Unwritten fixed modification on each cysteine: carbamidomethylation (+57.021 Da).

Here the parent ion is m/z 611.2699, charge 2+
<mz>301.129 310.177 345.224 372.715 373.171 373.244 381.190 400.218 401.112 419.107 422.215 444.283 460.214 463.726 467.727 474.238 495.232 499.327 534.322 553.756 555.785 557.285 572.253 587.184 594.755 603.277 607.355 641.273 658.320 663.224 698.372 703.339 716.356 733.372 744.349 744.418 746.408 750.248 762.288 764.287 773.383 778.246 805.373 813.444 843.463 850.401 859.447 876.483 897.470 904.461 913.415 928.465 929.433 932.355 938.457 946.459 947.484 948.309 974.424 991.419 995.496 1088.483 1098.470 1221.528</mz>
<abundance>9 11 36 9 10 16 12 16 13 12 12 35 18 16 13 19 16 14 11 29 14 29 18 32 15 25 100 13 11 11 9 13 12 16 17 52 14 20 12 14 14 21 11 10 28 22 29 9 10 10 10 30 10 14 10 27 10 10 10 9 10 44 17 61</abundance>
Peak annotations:
* 345.22 = y3
* 607.36 = y5
* 744.42 = y6
* 372.72 = y6²⁺
* 859.45 = y7
* 946.46 = y8
* 553.76 = y9²⁺
* 778.25 = b6
* 928.47 = y8-H2O
* 929.43 = y8-NH3
* 1088.48 = y9-H2O
* 750.25 = a6
* 1221.53 = prec
Candidate sequences:
* DCSDHYVLGR [99%]
PTMs: only the fixed ones
Monoisotopic mass: 1220.5244 Da
Precursor mass error: +0.7 ppm
Explained intensity: 39%
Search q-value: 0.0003
Species: Mus musculus
Observed mass: 1220.525 Da
Residues whose order the peaks leave open: L8-R10

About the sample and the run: Derived from Mus musculus. Conditions of this sample: material: sperm from caudal epididymis; time: 8 weeks old; multiplexed genotypes: Tmem232 knockout and wild type. Digestion: trypsin. Data acquired on timsTOF Pro. Fragment peaks have been charge-reduced to 1+ wherever their charge could be determined.